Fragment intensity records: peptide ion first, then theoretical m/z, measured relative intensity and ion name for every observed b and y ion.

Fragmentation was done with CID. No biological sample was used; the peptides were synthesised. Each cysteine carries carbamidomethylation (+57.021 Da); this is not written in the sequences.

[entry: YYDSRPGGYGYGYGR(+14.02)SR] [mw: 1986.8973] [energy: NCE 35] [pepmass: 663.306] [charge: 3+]
peak_mz;intensity;label
1116.474;6.45;b10
912.924;6.45;y16²⁺
831.393;9.68;y15²⁺
773.879;9.68;y14²⁺
709.374;6.45;y6
685.294;12.90;b5
652.353;100.00;y5
603.786;6.45;y11²⁺
575.275;3.23;y10²⁺
489.289;3.23;y4
465.233;3.23;y8²⁺
436.722;3.23;y7²⁺
355.191;3.23;y6²⁺
327.134;3.23;b2

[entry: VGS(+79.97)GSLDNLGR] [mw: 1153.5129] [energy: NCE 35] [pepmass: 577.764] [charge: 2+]
peak_mz;intensity;label
1055.452;3.00;y10
998.430;3.00;y9
923.387;3.00;b9
831.432;17.00;y8
810.303;5.00;b8
774.410;7.00;y7
696.260;100.00;b7
687.378;27.00;y6
499.719;3.00;y9²⁺
468.149;4.00;b5
459.267;35.01;y4
345.224;15.00;y3
324.096;10.00;b3
232.140;12.00;y2
175.119;4.00;y1

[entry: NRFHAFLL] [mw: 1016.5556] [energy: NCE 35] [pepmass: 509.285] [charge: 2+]
peak_mz;intensity;label
886.468;2.00;b7
773.384;15.00;b6
626.316;11.00;b5
555.279;8.00;b4
463.292;2.00;y4
452.264;5.00;y7²⁺
443.738;100.00;b7²⁺
418.220;1.00;b3
392.254;2.00;y3
387.196;56.98;b6²⁺
313.662;12.00;b5²⁺
278.143;2.00;b4²⁺
271.151;1.00;b2
245.186;6.00;y2

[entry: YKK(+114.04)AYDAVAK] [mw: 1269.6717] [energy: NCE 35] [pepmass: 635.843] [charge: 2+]
peak_mz;intensity;label
1124.573;26.00;b9
1107.616;1.00;y9
1053.536;36.01;b8
979.521;100.00;y8
954.468;9.00;b7
883.431;45.00;b6
768.404;11.00;b5
737.383;79.00;y7
666.346;22.00;y6
605.341;16.00;b4
562.790;6.00;b9²⁺
554.311;31.01;y9²⁺
534.303;37.99;b3
527.272;7.00;b8²⁺
503.282;12.00;y5
490.264;12.00;y8²⁺
477.738;5.00;b7²⁺
442.219;2.00;b6²⁺
388.255;49.00;y4
317.218;5.00;y3
292.166;22.00;b2
218.150;17.00;y2

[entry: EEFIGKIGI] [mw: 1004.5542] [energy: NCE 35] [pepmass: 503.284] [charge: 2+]
peak_mz;intensity;label
874.467;5.00;b8
817.445;2.00;b7
747.476;10.00;y7
704.361;2.00;b6
600.408;12.00;y6
576.266;1.00;b5
519.245;3.00;b4
487.324;100.00;y5
438.763;2.00;y8²⁺
437.737;15.00;b8²⁺
430.302;8.00;y4
406.161;5.00;b3
374.242;8.00;y7²⁺
302.207;5.00;y3
300.708;1.00;y6²⁺
259.092;4.00;b2
189.123;5.00;y2

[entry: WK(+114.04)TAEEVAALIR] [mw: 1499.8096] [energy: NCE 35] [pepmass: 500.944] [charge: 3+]
peak_mz;intensity;label
1100.537;1.00;b9
958.463;5.00;b7
859.394;25.00;b6
771.472;2.00;y7
730.352;7.00;b5
663.856;6.00;b11²⁺
657.872;3.00;y11²⁺
642.430;10.00;y6
607.314;22.00;b10²⁺
601.309;4.00;b4
550.772;60.01;b9²⁺
543.361;100.00;y5
536.803;7.00;y10²⁺
530.272;3.00;b3
515.254;37.99;b8²⁺
486.280;3.00;y9²⁺
479.735;81.98;b7²⁺
472.324;96.00;y4
450.761;2.00;y8²⁺
430.201;23.00;b6²⁺
429.224;4.00;b2
401.287;50.98;y3
386.240;3.00;y7²⁺
365.680;3.00;b5²⁺
321.719;15.00;y6²⁺
288.203;35.01;y2
272.184;6.00;y5²⁺
201.147;1.00;y3²⁺
175.119;3.00;y1

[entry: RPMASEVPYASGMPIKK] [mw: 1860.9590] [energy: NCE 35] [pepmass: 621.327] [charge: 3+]
peak_mz;intensity;label
1377.629;2.00;b13
1102.535;3.00;b10
1091.592;18.01;y10
1031.498;7.00;b9
994.539;11.00;y9
858.434;2.00;b16²⁺
853.436;5.00;y16²⁺
831.476;31.01;y8
804.910;2.00;y15²⁺
794.387;4.00;b15²⁺
771.382;100.00;b7
760.439;33.01;y7
737.844;2.00;b14²⁺
689.318;2.00;b13²⁺
673.407;25.00;y6
672.313;32.01;b6
595.834;10.00;y11²⁺
551.771;15.00;b10²⁺
546.299;72.02;y10²⁺
543.271;4.00;b5
516.253;9.00;b9²⁺
497.773;3.00;y9²⁺
485.345;13.00;y4
456.239;3.00;b4
434.721;14.00;b8²⁺
416.241;6.00;y8²⁺
386.195;6.00;b7²⁺
385.202;2.00;b3
380.723;5.00;y7²⁺
337.207;1.00;y6²⁺
275.208;2.00;y2

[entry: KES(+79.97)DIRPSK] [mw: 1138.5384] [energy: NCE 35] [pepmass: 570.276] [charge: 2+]
peak_mz;intensity;label
1011.451;12.00;y8
993.440;18.99;b8
906.408;3.00;b7
882.408;21.00;y7
809.355;54.00;b6
715.410;26.00;y6
653.254;9.00;b5
600.383;96.00;y5
540.170;100.00;b4
506.229;89.99;y8²⁺
497.224;25.00;b8²⁺
487.299;43.99;y4
453.708;21.00;b7²⁺
441.708;14.00;y7²⁺
425.143;14.00;b3
358.208;5.00;y6²⁺
331.198;58.98;y3
327.131;16.00;b5²⁺
300.695;7.00;y5²⁺
270.589;4.00;b4²⁺
258.145;20.00;b2
244.153;21.00;y4²⁺
234.145;6.00;y2

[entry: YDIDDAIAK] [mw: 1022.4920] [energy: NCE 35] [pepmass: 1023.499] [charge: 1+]
peak_mz;intensity;label
877.394;17.00;b8
860.436;4.00;y8
806.357;25.00;b7
745.409;100.00;y7
693.273;54.00;b6
632.325;12.00;y6
622.235;9.00;b5
517.298;37.01;y5
507.209;18.01;b4
402.271;29.00;y4
392.182;4.00;b3
331.234;7.00;y3

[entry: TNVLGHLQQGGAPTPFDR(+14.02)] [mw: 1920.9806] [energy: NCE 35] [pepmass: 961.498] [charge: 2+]
peak_mz;intensity;label
1733.861;35.01;b17
1618.834;4.00;b16
1607.829;6.00;y15
1494.745;38.99;y14
1437.723;13.00;y13
1374.712;26.00;b14
1300.664;73.00;y12
1273.665;3.00;b13
1187.580;75.98;y11
1176.612;75.98;b12
1105.575;18.99;b11
1059.522;45.00;y10
1048.553;15.00;b10
991.532;35.01;b9
931.463;83.01;y9
910.974;6.00;y17²⁺
874.442;24.00;y8
867.434;1.00;b17²⁺
863.473;37.01;b8
853.952;23.00;y16²⁺
817.420;18.01;y7
809.920;3.00;b16²⁺
804.418;46.00;y15²⁺
747.876;42.99;y14²⁺
746.383;100.00;y6
736.386;6.00;b15²⁺
735.415;47.00;b7
719.365;33.01;y13²⁺
650.836;1.00;y12²⁺
649.330;3.00;y5
637.336;1.00;b13²⁺
622.331;27.00;b6
594.294;9.00;y11²⁺
553.291;1.00;b11²⁺
548.283;45.00;y4
530.265;1.00;y10²⁺
485.272;1.00;b5
451.230;1.00;y3
315.166;6.00;b3

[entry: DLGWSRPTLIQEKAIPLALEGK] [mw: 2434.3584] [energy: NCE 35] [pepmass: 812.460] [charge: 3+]
peak_mz;intensity;label
1708.938;2.00;b15
1396.722;17.00;b12
1296.752;4.00;y12
1267.679;17.00;b11
1168.694;12.00;y11
1145.134;1.00;b21²⁺
1139.621;37.99;b10
1116.623;23.00;b20²⁺
1104.131;6.00;y20²⁺
1075.620;2.00;y19²⁺
1052.102;5.00;b19²⁺
1039.651;20.00;y10
1026.537;23.00;b9
995.560;17.00;b18²⁺
982.581;9.00;y18²⁺
960.041;5.00;b17²⁺
939.065;3.00;y17²⁺
913.453;21.00;b8
911.556;62.99;y9
903.499;3.00;b16²⁺
861.014;8.00;y16²⁺
854.973;36.01;b15²⁺
840.519;31.01;y8
798.431;42.99;b14²⁺
762.912;5.00;b13²⁺
761.964;2.00;y14²⁺
727.435;100.00;y7
715.352;15.00;b6
705.422;7.00;y13²⁺
698.865;5.00;b12²⁺
648.880;2.00;y12²⁺
634.343;5.00;b11²⁺
630.382;2.00;y6
584.850;3.00;y11²⁺
570.314;7.00;b10²⁺
559.251;2.00;b5
520.329;8.00;y10²⁺
517.298;6.00;y5
513.772;4.00;b9²⁺
472.219;2.00;b4
457.230;1.00;b8²⁺
446.261;6.00;y4
364.221;2.00;y7²⁺
333.177;4.00;y3
315.695;6.00;y6²⁺
286.140;2.00;b3

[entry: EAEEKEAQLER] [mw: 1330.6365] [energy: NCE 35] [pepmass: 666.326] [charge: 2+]
peak_mz;intensity;label
1157.532;8.00;b10
1131.564;4.00;y9
1002.521;28.00;y8
873.479;48.00;y7
787.347;4.00;b7
745.384;100.00;y6
716.310;8.00;b6
616.341;68.02;y5
601.804;39.99;y10²⁺
587.267;4.00;b5
566.286;16.00;y9²⁺
545.304;20.00;y4
501.764;28.00;y8²⁺
459.172;4.00;b4
437.243;16.00;y7²⁺
417.246;16.00;y3
304.162;8.00;y2